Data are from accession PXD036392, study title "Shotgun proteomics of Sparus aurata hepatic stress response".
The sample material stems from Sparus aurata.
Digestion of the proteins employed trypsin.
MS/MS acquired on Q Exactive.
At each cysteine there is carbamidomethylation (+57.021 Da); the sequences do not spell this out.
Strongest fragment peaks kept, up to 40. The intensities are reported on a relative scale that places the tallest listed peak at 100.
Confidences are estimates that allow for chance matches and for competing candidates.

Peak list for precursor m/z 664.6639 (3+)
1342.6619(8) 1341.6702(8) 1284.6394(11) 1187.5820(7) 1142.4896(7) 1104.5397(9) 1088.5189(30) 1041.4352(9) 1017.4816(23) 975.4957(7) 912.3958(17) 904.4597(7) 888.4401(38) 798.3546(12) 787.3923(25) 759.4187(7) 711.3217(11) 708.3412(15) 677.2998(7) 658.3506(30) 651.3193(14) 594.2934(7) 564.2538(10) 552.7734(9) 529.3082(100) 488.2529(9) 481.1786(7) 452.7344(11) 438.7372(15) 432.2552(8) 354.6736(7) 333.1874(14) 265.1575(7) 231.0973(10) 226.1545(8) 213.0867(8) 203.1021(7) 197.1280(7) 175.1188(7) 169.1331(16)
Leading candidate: KVN[+0.9840]GNHGPVAETEEPVTGR, favoured / KVNGN[+0.9840]HGPVAETEEPVTGR, outside chance
The site of the modification is ambiguous.
Species: Sparus aurata; Measured neutral mass: 1990.970 Da
What each peak is for the leading candidate: internal PV-CO (169.1331); y1 (175.1188); internal PV (197.1280); internal ET-CO (203.1021); internal ET-H2O (213.0867); internal ET (231.0973); y5++ (265.1575); y3 (333.1874); b7++ (354.6736); y4 (432.2552); b9++ (452.7344); b10++ (488.2529); y5 (529.3082); b11++ (552.7734); y11++ (594.2934); b6 (651.3193); y6 (658.3506); b7 (708.3412); y7 (787.3923); y8 (888.4401); b9 (904.4597); b10 (975.4957); y9 (1017.4816); y10 (1088.5189); b11 (1104.5397); y11 (1187.5820); y12 (1284.6394); y13 (1341.6702); y13 M+1 (1342.6619)